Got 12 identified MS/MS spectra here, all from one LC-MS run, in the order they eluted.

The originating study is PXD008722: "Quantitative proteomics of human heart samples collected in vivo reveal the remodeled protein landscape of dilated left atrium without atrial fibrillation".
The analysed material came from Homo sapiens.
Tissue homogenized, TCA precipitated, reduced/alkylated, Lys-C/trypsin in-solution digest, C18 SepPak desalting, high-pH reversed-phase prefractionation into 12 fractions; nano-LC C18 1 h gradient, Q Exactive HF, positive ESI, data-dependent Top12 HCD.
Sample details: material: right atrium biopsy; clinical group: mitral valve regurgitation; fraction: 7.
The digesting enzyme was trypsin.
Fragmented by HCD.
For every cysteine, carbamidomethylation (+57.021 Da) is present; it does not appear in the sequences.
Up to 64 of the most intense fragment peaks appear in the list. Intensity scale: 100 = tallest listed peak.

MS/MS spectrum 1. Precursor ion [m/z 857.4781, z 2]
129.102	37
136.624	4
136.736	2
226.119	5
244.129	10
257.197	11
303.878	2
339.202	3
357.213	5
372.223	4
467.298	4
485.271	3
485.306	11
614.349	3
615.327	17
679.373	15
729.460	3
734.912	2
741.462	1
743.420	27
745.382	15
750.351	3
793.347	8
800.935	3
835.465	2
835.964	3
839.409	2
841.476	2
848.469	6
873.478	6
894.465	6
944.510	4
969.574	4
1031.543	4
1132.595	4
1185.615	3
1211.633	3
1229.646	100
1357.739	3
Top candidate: IDKKPTSAKPSSTTPR
Probability: 99%
Alternative assignments: none close
Molecular formula: C73H128N22O25 | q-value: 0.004
What each peak is:
int(DK)	244.129
int(KK)	257.197
b3-H2O	339.202
b3	357.213
int(DKK)	372.223
b4-H2O	467.298
int(PTSAK)	485.271
b4	485.306
y12^2+	615.327
y13^2+	679.373
y14-NH3^2+	734.912
y14^2+	743.420
y7	745.382
y15^2+	800.935
b8	841.476
parent-H2O^2+	848.469
y8	873.478
y9	944.510
b9	969.574
y10	1031.543
y11	1132.595
y12-H2O	1211.633
y12	1229.646
y13	1357.739

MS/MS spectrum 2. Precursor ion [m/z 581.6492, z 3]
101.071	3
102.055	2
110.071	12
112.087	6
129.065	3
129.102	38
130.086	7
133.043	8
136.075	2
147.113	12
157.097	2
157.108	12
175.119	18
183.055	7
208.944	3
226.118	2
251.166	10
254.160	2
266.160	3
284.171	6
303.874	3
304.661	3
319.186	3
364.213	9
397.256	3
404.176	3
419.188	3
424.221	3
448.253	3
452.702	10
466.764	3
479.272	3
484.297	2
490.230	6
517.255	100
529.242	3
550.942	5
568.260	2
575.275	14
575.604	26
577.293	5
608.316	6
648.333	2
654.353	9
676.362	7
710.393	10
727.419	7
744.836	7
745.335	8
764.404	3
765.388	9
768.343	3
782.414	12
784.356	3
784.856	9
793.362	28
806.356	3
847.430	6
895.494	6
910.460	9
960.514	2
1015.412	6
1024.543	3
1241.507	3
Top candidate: KKVM(+15.99)SQEIQEQLHK via the M+1 peak
Probability: 99%
Alternative assignments: none close
Molecular formula: C74H128N22O24S | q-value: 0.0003
What each peak is:
Imm-Q	101.071
Imm-E	102.055
Imm-H	110.071
b2^2+	129.102
y1-NH3	130.086
y1	147.113
y2-H2O	266.160
y2	284.171
y3	397.256
b7^2+	424.221
y7^2+	448.253
y5	654.353
y6-H2O	764.404
y6-NH3	765.388
y6	782.414
b7	847.430
y7	895.494
b8	960.514
y8	1024.543

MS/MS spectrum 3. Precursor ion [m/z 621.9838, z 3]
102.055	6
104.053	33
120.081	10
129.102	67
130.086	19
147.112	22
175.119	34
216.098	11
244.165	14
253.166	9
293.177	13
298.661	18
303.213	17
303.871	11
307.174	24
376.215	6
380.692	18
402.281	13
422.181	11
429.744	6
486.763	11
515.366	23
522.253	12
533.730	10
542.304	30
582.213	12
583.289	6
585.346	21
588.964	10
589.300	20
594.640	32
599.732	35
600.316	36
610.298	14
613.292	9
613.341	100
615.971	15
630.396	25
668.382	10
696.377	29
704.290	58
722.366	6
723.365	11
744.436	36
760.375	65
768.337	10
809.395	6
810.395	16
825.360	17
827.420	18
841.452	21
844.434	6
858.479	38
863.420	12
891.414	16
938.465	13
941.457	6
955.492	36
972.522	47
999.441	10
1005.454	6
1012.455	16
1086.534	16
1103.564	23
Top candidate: LRASNAM(+15.99)MNNNDLVRK via the M+1 peak
Probability: 99%
Alternative assignments: none close
Molecular formula: C74H131N27O25S2 | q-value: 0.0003
What each peak is:
Imm-M	104.053
y1-H2O	129.102
y1-NH3	130.086
y1	147.112
b2-NH3	253.166
b6-NH3^2+	298.661
y2	303.213
b6^2+	307.174
b7^2+	380.692
y3	402.281
y7^2+	429.744
y8^2+	486.763
y4	515.366
b5	542.304
a6	585.346
parent-CH4SO^3+	600.316
b6	613.341
parent-NH3^3+	615.971
y5	630.396
b7-CH4SO	696.377
y6	744.436
b7	760.375
b8-CH4SO	827.420
y7-NH3	841.452
y7	858.479
a8	863.420
b8	891.414
b9-CH4SO	941.457
y8-NH3	955.492
y8	972.522
b9	1005.454
y9-NH3	1086.534
y9	1103.564

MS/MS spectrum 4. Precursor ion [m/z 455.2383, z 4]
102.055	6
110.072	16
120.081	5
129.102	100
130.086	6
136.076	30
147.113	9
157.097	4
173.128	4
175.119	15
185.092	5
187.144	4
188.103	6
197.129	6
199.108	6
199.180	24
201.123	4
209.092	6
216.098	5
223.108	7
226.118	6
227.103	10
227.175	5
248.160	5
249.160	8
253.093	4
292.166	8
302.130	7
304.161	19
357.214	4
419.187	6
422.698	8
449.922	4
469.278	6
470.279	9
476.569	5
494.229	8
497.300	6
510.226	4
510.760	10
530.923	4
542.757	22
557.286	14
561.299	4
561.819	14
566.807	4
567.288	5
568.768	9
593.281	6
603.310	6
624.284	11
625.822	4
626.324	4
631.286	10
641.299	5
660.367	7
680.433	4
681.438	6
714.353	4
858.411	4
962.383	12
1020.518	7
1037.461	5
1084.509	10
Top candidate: IIYKNTPENLHEM(+15.99)AK via the M+1 peak
Probability: 98%
Alternative assignments: none close
Molecular formula: C80H129N21O25S | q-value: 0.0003
What each peak is:
Imm-E	102.055
Imm-H	110.072
y1-H2O	129.102
y1-NH3	130.086
Imm-Y	136.076
y1	147.113
a2	199.180
y2-NH3	201.123
b2	227.175
y12^3+	476.569
y4	494.229
y9-CH4SO^2+	510.760
y13^3+	530.923
y9^2+	542.757
y5-CH4SO	567.288
y10^2+	593.281
y5	631.286
y11-H2O^2+	641.299
y12^2+	714.353
y7	858.411
y9	1084.509

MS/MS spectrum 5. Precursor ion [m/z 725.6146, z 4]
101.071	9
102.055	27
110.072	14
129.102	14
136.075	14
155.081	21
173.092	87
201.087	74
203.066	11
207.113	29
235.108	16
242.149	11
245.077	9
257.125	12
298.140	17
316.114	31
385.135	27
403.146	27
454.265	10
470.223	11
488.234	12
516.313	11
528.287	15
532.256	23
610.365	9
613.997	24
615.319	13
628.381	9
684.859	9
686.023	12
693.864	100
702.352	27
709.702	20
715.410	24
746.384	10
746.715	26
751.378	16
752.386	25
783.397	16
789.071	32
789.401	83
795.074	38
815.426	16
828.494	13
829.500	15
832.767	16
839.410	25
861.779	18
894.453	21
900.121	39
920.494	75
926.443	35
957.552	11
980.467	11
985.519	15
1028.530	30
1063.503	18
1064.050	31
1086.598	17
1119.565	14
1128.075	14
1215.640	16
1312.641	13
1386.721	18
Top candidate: AEDSIQQASEPLKDPLLHSHSSPAGQR via the M+1 peak
Probability: 99%
Alternative assignments: none close
Molecular formula: C122H196N38O44 | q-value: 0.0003
What each peak is:
Imm-Q	101.071
Imm-E	102.055
Imm-H	110.072
a2	173.092
b2	201.087
int(DS)	203.066
int(IQ)	242.149
int(ED)	245.077
int(QQ)	257.125
b3	316.114
b4-H2O	385.135
b4	403.146
int(PLKD)	454.265
y5	528.287
y10^2+	532.256
y17^3+	613.997
y6	615.319
y13-H2O^2+	684.859
y19^3+	686.023
y13^2+	693.864
y7	702.352
y20^3+	709.702
y14^2+	751.378
y21^3+	752.386
y22^3+	795.074
y15^2+	815.426
y23^3+	832.767
y8	839.410
y24^3+	861.779
y25^3+	900.121
y17^2+	920.494
y9	926.443
y19^2+	1028.530
y10	1063.503
y20^2+	1064.050
y21-NH3^2+	1119.565
y21^2+	1128.075
y13	1386.721

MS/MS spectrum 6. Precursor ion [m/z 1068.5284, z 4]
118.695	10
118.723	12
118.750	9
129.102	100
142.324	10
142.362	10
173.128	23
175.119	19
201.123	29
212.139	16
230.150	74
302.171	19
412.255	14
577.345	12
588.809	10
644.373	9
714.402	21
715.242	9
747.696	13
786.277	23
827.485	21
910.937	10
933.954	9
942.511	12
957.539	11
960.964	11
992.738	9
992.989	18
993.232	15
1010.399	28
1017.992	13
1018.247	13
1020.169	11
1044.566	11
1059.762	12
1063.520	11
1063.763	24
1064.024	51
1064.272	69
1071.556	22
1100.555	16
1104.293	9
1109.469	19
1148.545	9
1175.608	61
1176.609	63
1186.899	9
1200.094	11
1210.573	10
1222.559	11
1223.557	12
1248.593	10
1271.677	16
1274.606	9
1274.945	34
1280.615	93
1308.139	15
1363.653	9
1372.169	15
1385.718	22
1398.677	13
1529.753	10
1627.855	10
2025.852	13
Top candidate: SLTKPLAENEEGEKQSEAENTEQVNKNSIEDIHAFAIR via the M+2 peak
Probability: 85%
Alternative assignments: something else (prob. 15%)
Molecular formula: C180H290N52O68 | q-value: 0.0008
What each peak is:
a2	173.128
y1	175.119
b2	201.123
b3	302.171
b4-H2O	412.255
y5	577.345
y6	714.402
y7	827.485
y8	942.511
y35^4+	992.738
y35^4+ isotope	992.989
y35^4+ 2nd isotope	993.232
y36^4+	1017.992
y36^4+ isotope	1018.247
parent-H2O^4+	1063.520
parent-NH3^4+	1063.763
y9	1071.556
y31^3+	1186.899
y21^2+	1200.094
y32^3+	1210.573
y11	1271.677
y34^3+	1280.615
y23^2+	1308.139
y24-NH3^2+	1363.653
y24^2+	1372.169
y12	1385.718
b13	1398.677
y14	1627.855

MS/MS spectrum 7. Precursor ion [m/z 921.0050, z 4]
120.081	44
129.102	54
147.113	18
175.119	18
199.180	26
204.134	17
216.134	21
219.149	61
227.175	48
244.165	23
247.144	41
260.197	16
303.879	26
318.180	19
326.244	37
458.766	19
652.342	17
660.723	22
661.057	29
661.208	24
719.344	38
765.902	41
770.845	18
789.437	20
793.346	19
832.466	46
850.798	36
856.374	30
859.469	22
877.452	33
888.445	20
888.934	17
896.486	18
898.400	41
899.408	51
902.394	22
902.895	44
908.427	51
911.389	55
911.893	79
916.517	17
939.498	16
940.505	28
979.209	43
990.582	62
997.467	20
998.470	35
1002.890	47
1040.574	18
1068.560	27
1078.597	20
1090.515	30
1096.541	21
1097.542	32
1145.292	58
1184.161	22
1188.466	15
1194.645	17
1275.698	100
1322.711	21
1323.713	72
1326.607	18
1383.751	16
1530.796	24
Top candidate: VFAENLAGLSKPSPSSDPIKACRPIKPPGPPINPK via the M+1 peak
Probability: 85%
Alternative assignments: VFAEN(+0.98)LAGLSKPSPSSDPIKACRPIKPPGPPINPK (prob. 5%)
The 1 Da shift has two readings: isotope or deamidation.
Molecular formula: C166H271N45O47S | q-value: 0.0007
What each peak is, assuming the first:
Imm-F	120.081
y1-H2O	129.102
y1	147.113
a2	219.149
y2	244.165
b2	247.144
b3	318.180
y9^2+	458.766
y18^3+	660.723
y18^3+ isotope	661.057
y22^3+	789.437
y24^3+	850.798
y9	916.517
y28^3+	979.209
y18^2+	990.582
y29^3+	1002.890
y30^3+	1040.574
y31^3+	1078.597
y33^3+	1145.292
y24^2+	1275.698

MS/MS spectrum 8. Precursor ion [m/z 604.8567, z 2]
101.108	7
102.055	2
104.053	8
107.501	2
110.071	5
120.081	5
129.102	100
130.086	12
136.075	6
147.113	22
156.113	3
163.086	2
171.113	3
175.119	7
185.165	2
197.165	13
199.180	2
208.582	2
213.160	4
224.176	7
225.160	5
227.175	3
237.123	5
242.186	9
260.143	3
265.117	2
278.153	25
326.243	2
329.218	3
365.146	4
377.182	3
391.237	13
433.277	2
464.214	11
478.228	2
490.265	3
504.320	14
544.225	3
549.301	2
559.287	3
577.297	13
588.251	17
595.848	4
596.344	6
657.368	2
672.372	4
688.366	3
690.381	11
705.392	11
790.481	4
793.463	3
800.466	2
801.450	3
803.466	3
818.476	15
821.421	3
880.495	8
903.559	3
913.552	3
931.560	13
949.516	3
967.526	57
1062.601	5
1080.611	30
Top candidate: KLSSW(+3.99)VLLMK
Probability: 90%
Alternative assignments: none close
Molecular formula: C56H97N13O14S | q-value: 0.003
What each peak is:
a1	101.108
Imm-M	104.053
y1-H2O	129.102
y1-NH3	130.086
y1	147.113
int(VL-CO)	185.165
int(LL-CO)	199.180
int(VL)	213.160
b2-H2O	224.176
b2-NH3	225.160
int(LL)	227.175
b2	242.186
y2-H2O	260.143
y2	278.153
int(VLL)	326.243
b3	329.218
int(SSW(+3.99))	365.146
int(SW(+3.99)V)	377.182
y3	391.237
int(SSW(+3.99)V)	464.214
int(LSSW(+3.99))	478.228
int(SW(+3.99)VL)	490.265
y4	504.320
parent-H2O^2+	595.848
parent-NH3^2+	596.344
b6-NH3	688.366
b6	705.392
a7	790.481
y6	793.463
b7-H2O	800.466
b7-NH3	801.450
b7	818.476
y7	880.495
a8	903.559
b8-H2O	913.552
b8	931.560
y8-H2O	949.516
y8	967.526
b9	1062.601
y9	1080.611

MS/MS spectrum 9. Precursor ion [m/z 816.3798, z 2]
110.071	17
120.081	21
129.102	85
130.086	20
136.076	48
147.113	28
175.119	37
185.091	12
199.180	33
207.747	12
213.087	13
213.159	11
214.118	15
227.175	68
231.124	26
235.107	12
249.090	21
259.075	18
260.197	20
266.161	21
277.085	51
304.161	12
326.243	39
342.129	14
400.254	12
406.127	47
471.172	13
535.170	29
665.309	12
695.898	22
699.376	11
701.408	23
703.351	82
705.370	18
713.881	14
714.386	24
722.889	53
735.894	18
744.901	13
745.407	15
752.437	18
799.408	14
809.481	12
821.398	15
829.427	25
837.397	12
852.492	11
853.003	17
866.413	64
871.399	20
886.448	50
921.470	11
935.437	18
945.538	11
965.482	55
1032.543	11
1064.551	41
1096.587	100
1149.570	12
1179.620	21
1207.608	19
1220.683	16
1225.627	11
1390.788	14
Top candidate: M(+15.99)EEEPLGPDLEDLK via the M+1 peak
Probability: 99%
Alternative assignments: none close
Molecular formula: C69H111N15O28S | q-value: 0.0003
What each peak is:
y1-H2O	129.102
y1-NH3	130.086
y1	147.113
b2-CH4SO	213.087
a2	249.090
b2-H2O	259.075
y2	260.197
b2	277.085
b3-CH4SO	342.129
b3	406.127
b4-CH4SO	471.172
b4	535.170
y7	829.427
y8	886.448
y10	1096.587
y11-H2O	1207.608
y11	1225.627

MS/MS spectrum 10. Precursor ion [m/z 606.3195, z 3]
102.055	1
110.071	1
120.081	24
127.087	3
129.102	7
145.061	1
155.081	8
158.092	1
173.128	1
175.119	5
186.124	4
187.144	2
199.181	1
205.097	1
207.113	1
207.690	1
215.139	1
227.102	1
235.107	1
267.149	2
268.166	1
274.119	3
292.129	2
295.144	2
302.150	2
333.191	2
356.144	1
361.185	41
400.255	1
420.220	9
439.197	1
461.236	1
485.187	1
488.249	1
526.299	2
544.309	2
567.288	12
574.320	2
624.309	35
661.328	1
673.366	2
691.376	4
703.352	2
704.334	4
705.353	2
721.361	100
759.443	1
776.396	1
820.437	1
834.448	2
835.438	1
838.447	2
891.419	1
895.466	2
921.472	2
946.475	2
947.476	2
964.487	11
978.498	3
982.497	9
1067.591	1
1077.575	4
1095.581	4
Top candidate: GKTLGSFFGSLPGFSSAR via the M+1 peak
Probability: 99%
Alternative assignments: none close
Molecular formula: C83H126N22O24 | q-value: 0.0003
What each peak is:
Imm-F	120.081
int(PG-CO)	127.087
int(GS)	145.061
int(PG)	155.081
y1-NH3	158.092
y1	175.119
b2	186.124
int(TL-CO)	187.144
int(FG)	205.097
int(SF-CO)	207.113
int(TL)	215.139
int(SF)	235.107
int(FF-CO)	267.149
int(LPG)	268.166
int(GSF-H2O)	274.119
int(GSF)	292.129
int(FF)	295.144
int(PGF)	302.150
y3	333.191
y7^2+	361.185
b4	400.255
y4	420.220
int(GSFF)	439.197
b6-H2O	526.299
b6	544.309
y5	567.288
y6	624.309
b7-H2O	673.366
b7	691.376
y7-H2O	703.352
y7-NH3	704.334
y7	721.361
b8-H2O	820.437
y8	834.448
b8	838.447
b9	895.466
y9	921.472
b10-H2O	964.487
y10	978.498
b10	982.497
a11	1067.591
b11-H2O	1077.575
b11	1095.581

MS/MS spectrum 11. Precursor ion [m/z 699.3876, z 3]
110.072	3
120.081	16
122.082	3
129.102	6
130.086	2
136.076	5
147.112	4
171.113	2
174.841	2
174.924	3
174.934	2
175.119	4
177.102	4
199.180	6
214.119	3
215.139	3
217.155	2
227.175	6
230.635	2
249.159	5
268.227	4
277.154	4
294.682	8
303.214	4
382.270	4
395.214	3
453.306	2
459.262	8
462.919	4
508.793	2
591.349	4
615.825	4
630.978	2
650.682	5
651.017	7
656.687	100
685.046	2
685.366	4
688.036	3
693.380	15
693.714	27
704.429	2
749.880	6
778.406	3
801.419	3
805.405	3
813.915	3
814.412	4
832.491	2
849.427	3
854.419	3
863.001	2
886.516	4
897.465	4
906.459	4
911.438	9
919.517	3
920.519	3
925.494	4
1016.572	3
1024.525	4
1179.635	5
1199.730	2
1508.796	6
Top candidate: (+210.20)-GNAQERPSETIDRERK
Probability: 90%
Alternative assignments: none close
Molecular formula: C89H154N28O30
What each peak is:
y1-H2O	129.102
y1-NH3	130.086
y1	147.112
b1	268.227
y4^2+	294.682
y2	303.214
b2	382.270
b3	453.306
y7^2+	459.262
y10^2+	615.825
parent-H2O^3+	693.380
parent-NH3^3+	693.714
y12-NH3^2+	749.880
y13-NH3^2+	813.915
y13-NH3^2+ isotope	814.412
y14-NH3^2+	849.427
b14^2+	897.465
y15-NH3^2+	906.459
b9	1179.635
b12	1508.796

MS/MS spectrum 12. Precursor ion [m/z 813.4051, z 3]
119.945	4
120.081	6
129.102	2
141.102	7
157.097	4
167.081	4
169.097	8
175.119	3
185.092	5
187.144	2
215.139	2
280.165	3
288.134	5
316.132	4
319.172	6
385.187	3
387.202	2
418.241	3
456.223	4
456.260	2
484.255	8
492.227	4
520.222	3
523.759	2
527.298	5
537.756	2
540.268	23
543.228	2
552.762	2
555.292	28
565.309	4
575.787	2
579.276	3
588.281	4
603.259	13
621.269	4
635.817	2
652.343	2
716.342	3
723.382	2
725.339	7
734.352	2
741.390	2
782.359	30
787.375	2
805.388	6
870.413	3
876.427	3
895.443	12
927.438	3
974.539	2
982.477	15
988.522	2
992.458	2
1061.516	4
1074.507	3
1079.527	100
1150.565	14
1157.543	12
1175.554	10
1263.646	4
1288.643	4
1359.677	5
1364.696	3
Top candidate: APPW(+3.99)VPAM(+15.99)GFTLAPSLGCFVGSR
Probability: 85%
Alternative assignments: something else (prob. 15%)
Molecular formula: C111H168N28O30S2 | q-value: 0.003
What each peak is:
Imm-F	120.081
int(VG-CO)	129.102
a2	141.102
int(VG)	157.097
int(PS-H2O)	167.081
b2	169.097
y1	175.119
int(PS)	185.092
int(TL-CO)	187.144
int(TL)	215.139
int(PW(+3.99))	288.134
int(PAM(+15.99))	316.132
y3	319.172
int(PPW(+3.99))	385.187
int(PW(+3.99)V)	387.202
y4	418.241
b4	456.223
int(PPW(+3.99)V)	484.255
int(PAM(+15.99)GF)	520.222
a5	527.298
y10^2+	540.268
b5	555.292
y5	565.309
y11^2+	575.787
int(PAM(+15.99)GFT)	621.269
b6	652.343
b7	723.382
y6	725.339
y7	782.359
b8	870.413
y8	895.443
b9	927.438
y9	982.477
y10-H2O	1061.516
b10	1074.507
y10	1079.527
y11	1150.565
b11-H2O	1157.543
b11	1175.554
y12	1263.646
b12	1288.643
b13	1359.677
y13	1364.696